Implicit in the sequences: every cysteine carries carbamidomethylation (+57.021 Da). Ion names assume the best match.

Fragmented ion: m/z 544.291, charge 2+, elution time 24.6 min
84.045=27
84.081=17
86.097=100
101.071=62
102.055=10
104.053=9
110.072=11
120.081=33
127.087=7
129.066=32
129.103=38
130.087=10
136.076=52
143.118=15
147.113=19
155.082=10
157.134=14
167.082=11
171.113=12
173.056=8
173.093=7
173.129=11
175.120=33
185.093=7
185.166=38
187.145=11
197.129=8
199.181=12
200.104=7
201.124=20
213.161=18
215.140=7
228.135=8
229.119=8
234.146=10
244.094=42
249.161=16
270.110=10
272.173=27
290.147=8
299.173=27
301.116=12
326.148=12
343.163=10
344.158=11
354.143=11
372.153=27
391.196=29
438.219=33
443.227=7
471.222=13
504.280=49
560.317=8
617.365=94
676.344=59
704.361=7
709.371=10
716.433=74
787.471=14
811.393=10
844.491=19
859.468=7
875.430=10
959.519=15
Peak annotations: 86.097: L/I immonium | 101.071: a2 | 129.066: b2 | 143.118: internal AV-CO | 171.113: internal AV | 173.056: internal DG | 175.120: y1 | 185.166: internal VL-CO | 187.145: internal LT-CO | 197.129: internal LT-H2O | 213.161: internal VL | 215.140: internal LT | 228.135: internal GAV | 244.094: b3 | 290.147: y2 | 301.116: b4 | 343.163: internal DGAV | 344.158: a5 | 354.143: b5-H2O | 372.153: b5 | 391.196: y3 | 443.227: a6 | 471.222: b6 | 504.280: y4 | 617.365: y5 | 716.433: y6 | 787.471: y7 | 844.491: y8 | 959.519: y9
Putative IDs:
1. GADGAVLLTDR [0.99]
Calculated monoisotopic mass: 1086.5669 Da | Share of listed intensity explained: 57% | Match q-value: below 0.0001 | Measured neutral mass: 1086.567 Da

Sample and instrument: The sample: organism: mouse cecal microbiota; treatment: 100% U-13C glucose labelling; medium: deoxygenated M9 medium with 0.3 g/L sodium thioglycolate; setting: anaerobic incubation. Digestion protease: trypsin. Fragmentation by HCD; spectra measured on Orbitrap Fusion Lumos.